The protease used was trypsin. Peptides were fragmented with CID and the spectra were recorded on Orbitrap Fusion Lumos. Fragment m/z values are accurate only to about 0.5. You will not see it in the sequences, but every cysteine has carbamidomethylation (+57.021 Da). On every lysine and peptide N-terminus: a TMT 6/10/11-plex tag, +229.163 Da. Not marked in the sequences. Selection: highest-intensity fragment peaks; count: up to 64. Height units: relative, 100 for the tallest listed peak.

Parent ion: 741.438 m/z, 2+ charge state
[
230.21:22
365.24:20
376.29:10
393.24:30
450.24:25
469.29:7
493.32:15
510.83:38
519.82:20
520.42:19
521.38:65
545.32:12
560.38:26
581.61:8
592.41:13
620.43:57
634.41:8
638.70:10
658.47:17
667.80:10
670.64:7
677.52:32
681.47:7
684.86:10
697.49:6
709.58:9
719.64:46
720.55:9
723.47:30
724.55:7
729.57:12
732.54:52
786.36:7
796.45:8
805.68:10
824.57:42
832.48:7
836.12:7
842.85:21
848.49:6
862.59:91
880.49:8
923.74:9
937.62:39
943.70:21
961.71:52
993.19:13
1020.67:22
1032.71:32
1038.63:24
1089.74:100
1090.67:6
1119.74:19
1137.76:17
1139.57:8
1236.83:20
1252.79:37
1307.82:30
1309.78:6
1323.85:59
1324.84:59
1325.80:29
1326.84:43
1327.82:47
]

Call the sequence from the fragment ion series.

Precursor record: m/z 741.438 | charge 2+ | neutral mass 1480.861 Da.

y ladder, starting at 19.018 for water plus a proton, read from the C-terminus:
y ion 658.47: +639.45 = a stretch of undetermined residues
y ion 805.68: +147.21 = F
y ion 862.59: +56.91 = G
y ion 961.71: +99.12 = V
y ion 1032.71: +71.00 = A
y ion 1089.74: +57.03 = G
MH+ exceeds the last y ion by 392.13, corresponding to Y with the terminal +229.16

b series | from N-terminus | start H+ (1.007):
b1 393.24: +392.23 = Y with the terminal +229.16
b2 450.24: +57.00 = G
b3 521.38: +71.14 = A
b4 620.43: +99.05 = V
b5 677.52: +57.09 = G
b6 824.57: +147.05 = F
b7 937.62: +113.05 = L/I
b8 1038.63: +101.01 = T
b9 1137.76: +99.13 = V
b10 1236.83: +99.07 = V
b11 1307.82: +70.99 = A
The gap from the last b ion to the whole peptide (MH+, less water) is 156.04, which corresponds to R

The spectrum matches YGAVGFITVVAR, whose calculated mass is 1480.860 Da. The mass differences alone cannot distinguish L from I.

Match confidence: 0.99
Explained peaks:
y11	1089.74
y8	862.59
b3	521.38
b4	620.43
y9	961.71
parent-H2O 2+	732.54
b6	824.57
b7	937.62
y10	1032.71
b5	677.52
b11	1307.82
b1	393.24
b2	450.24
b8	1038.63
b8-H2O	1020.67
y9-H2O	943.70
a1	365.24
b10	1236.83
b9-H2O	1119.74
b9	1137.76
y6	658.47
a3	493.32
a4	592.41
y5 or y11 2+	545.32
y7	805.68
a6	796.45
y11 13C	1090.67